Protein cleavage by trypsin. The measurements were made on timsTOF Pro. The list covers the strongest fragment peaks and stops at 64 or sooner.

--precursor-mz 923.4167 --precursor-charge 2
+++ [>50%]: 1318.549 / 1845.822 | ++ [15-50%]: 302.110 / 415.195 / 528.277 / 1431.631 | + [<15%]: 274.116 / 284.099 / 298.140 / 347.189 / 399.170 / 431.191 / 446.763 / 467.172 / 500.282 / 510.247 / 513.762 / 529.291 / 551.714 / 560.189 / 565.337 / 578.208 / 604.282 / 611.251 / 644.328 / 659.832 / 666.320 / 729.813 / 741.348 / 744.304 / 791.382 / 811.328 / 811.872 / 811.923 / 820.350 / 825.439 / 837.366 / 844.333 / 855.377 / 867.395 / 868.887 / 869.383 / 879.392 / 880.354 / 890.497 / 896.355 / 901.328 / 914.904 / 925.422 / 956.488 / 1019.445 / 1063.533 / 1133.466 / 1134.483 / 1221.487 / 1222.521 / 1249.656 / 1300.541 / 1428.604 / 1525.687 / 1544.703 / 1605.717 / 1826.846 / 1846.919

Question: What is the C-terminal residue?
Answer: That is lysine (K).

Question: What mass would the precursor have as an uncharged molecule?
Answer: Applying (m/z − 1.00728) × 2 yields 1844.819 Da.

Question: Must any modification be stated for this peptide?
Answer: None to report.

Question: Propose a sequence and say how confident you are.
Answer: DWILPSDYDHADAEAK - almost certain

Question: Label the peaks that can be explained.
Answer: y3 (347.189), y6 (604.282), y7 (741.348), y9 (1019.445), y10 (1134.483), y11 (1221.487), y11++ (611.251), y12 (1318.549), y13 (1431.631), y14 (1544.703), b2 (302.110), b3 (415.195), b4 (528.277), b12 (1428.604), y12-H2O (1300.541), b2-H2O (284.099), a2 (274.116), a4 (500.282), prec-NH3++ (914.904), prec (1845.822), int. PSDYD (578.208)

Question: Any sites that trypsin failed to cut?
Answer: It has none.

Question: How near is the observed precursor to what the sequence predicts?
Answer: The theoretical value, m/z 923.4181, yields a relative error of -1.5 ppm.

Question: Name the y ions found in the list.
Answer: y3, y6, y7, y9, y10, y11, y12, y13 and y14.

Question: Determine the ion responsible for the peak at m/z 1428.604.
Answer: At m/z 1428.604 the ion is b12, which denotes the first 12 residues (DWILPSDYDHAD), charge 1+.